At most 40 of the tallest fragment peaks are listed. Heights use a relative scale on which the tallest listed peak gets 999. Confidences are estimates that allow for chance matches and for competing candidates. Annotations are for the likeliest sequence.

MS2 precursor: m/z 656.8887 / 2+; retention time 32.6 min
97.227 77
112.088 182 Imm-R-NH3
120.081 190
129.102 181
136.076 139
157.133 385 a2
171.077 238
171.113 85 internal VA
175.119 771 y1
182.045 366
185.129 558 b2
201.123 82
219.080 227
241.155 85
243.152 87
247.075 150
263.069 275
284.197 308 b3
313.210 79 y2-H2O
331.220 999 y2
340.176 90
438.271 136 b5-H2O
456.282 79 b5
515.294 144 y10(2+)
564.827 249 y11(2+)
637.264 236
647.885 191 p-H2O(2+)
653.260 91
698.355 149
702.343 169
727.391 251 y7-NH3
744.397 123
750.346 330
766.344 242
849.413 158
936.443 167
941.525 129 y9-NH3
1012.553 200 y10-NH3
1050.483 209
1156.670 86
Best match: AIVATLGAIGDRR
Probability correct: 99%
Other candidates: n/a
Theoretical neutral mass: 1311.7623 Da
Mass error: +0.4 ppm
Explained intensity: 53%
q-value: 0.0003
Source protein: PBS lyase HEAT-like repeat protein (MXAN_1397, Q1DCG9)

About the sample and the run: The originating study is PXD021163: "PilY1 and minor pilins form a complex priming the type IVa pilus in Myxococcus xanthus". The sample was sourced from Myxococcus xanthus DK 1622. Sample conditions: strain: DK1622 derivative. Proteolysis: trypsin. Instrument | Q Exactive.